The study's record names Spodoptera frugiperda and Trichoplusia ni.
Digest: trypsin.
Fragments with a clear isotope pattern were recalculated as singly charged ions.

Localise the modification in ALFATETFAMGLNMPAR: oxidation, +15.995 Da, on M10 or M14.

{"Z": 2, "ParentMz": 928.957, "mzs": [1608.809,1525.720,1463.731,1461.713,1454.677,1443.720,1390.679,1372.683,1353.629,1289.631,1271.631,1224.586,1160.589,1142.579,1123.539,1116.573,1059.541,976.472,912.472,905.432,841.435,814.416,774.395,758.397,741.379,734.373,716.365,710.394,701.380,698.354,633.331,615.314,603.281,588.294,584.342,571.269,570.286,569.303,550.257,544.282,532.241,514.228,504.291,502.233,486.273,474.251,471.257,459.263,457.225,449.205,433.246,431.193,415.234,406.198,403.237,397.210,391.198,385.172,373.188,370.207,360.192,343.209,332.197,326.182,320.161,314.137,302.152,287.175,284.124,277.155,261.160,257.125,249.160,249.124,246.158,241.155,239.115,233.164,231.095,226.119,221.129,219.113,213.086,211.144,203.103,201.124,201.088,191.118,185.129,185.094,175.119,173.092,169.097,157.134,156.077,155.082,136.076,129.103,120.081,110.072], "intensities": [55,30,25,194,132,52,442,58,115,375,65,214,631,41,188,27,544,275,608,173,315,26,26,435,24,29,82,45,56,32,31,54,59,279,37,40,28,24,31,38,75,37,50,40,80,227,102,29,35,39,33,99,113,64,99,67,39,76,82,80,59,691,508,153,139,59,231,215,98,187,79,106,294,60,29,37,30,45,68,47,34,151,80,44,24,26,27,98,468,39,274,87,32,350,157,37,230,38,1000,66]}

The residue carrying it is M10: ALFATETFAM(ox)GLNMPAR. Checked against y4+ at 474.251, y5+ at 588.294 and y7+ at 758.397: M10 fits, no fit for M14.

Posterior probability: 0.99
What each peak is: 175.119 (y1+), 246.158 (y2+), 343.209 (y3+), 474.251 (y4+), 588.294 (y5+), 701.380 (y6+), 758.397 (y7+), 905.432 (y8+), 976.472 (y9+), 1123.539 (y10+), 1224.586 (y11+), 1353.629 (y12+), 1454.677 (y13+), 1525.720 (y14+), 185.129 (b2+), 332.197 (b3+), 403.237 (b4+), 633.331 (b6+), 734.373 (b7+), 326.182 (y3-NH3+), 457.225 (y4-NH3+), 571.269 (y5-NH3+), 741.379 (y7-NH3+), 841.435 (y8-CH4SO+), 912.472 (y9-CH4SO+), 1059.541 (y10-CH4SO+), 1160.589 (y11-CH4SO+), 1289.631 (y12-CH4SO+), 1390.679 (y13-CH4SO+), 1461.713 (y14-CH4SO+), 486.273 (b5-H2O+), 615.314 (b6-H2O+), 716.365 (b7-H2O+), 157.134 (a2+), 155.082 (int. AT-H2O), 169.097 (int. PA), 173.092 (int. AT), 191.118 (int. FA-CO), 219.113 (int. FA), 221.129 (int. TF-CO), 233.164 (int. LF-CO), 249.124 (int. TF), 261.160 (int. LF), 302.152 (int. FAT-H2O), 320.161 (int. FAT), 433.246 (int. LFAT), 449.205 (int. FATE), 120.081 (immonium F)